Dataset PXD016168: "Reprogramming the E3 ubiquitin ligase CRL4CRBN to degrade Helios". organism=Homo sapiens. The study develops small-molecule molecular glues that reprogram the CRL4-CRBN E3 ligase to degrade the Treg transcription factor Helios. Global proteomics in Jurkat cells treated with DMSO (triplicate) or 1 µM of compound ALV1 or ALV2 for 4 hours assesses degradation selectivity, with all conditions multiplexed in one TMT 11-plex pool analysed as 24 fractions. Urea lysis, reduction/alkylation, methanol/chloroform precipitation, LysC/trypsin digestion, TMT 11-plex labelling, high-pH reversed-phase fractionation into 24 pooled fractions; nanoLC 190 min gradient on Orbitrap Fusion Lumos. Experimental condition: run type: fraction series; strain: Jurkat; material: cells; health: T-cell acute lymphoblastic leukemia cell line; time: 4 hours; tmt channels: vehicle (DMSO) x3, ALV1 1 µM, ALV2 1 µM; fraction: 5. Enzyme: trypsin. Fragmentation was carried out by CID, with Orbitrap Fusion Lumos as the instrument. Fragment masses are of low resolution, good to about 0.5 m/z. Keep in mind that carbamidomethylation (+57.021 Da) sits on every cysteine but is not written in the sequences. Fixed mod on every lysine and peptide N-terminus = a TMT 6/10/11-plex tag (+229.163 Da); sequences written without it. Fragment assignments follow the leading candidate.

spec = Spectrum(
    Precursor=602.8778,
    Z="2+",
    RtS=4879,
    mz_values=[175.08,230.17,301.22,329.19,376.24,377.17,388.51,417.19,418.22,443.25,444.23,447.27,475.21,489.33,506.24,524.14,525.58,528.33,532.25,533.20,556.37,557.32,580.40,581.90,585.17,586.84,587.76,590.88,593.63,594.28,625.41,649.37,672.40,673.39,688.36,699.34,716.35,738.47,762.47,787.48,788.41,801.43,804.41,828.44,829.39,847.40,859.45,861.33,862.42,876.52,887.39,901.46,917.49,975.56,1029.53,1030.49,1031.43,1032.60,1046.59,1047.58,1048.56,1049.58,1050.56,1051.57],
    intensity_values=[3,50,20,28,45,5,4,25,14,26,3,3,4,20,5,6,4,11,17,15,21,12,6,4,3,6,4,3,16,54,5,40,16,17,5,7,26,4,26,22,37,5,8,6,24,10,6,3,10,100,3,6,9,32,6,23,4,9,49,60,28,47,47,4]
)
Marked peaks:
- y1 +K, 376.24
- y2 +L, 489.33
- y3 +C, 649.37
- y4 +L, 762.47
- y6 +GG, 876.52
- b1 +V, 329.19
- b3 +GG, 443.25
- b4 +L, 556.37
- b5 +C, 716.35
- b6 +L, 829.39
- y6-17, 859.45
- b5-17, 699.34
- a1, 301.22
- a4, 528.33
- a5, 688.36
- parent-18^2, 594.28
- y1 M+1, 377.17
- b3 M+1, 444.23
Proposed peptides:
1. VGGLCLK (prob. 0.95)
PTMs: only the fixed ones; Molecular formula: C48[13C]8H99N11[15N]2O13S; Precursor mass error: -0.4 ppm; Bond coverage: 5 of 6; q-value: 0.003; Source protein: Serologically defined colon cancer antigen 8 (SDCCAG8, Q86SQ7); Neutral mass: 1203.741 Da; Residues the ladder does not order: none